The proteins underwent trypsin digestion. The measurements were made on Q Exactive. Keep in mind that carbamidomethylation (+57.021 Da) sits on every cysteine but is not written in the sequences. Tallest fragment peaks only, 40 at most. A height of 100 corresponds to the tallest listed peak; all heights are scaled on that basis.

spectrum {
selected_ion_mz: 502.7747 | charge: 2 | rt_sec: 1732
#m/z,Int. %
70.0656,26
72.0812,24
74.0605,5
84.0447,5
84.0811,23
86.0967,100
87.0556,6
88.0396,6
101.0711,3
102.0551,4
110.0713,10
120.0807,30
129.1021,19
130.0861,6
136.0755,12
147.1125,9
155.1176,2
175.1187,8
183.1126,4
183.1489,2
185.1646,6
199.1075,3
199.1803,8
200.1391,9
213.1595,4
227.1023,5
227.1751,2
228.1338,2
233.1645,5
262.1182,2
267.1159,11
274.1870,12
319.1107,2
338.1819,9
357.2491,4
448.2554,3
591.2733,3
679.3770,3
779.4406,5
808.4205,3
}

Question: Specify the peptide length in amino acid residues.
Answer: 8 residues in total.

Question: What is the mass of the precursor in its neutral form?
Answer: The value is 1003.535 Da, the product of (m/z − 1.00728) and 2.

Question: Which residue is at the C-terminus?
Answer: Arginine (R).

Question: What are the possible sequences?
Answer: VPEILDYR [98%]

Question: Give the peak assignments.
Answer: 175.1187 -> y1, 338.1819 -> y2, 679.3770 -> y5, 808.4205 -> y6, 199.1075 -> int PE-CO, 199.1803 -> int IL-CO, 227.1023 -> int PE, 227.1751 -> int IL, 70.0656 -> imm. P, 72.0812 -> imm. V, 84.0447 -> imm. E-H2O, 86.0967 -> imm. L/I, 88.0396 -> imm. D, 102.0551 -> imm. E, 136.0755 -> imm. Y

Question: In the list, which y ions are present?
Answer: y1, y2, y5 and y6.

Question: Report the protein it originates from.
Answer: Falcipain-1 (FP1, P25805), residues 333 to 340.

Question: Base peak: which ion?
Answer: Peak at m/z 86.0967, assigned imm. L/I: the immonium ion of leucine or isoleucine.

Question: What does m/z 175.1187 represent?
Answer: m/z 175.1187: y1, the last residue (R), charge 1+.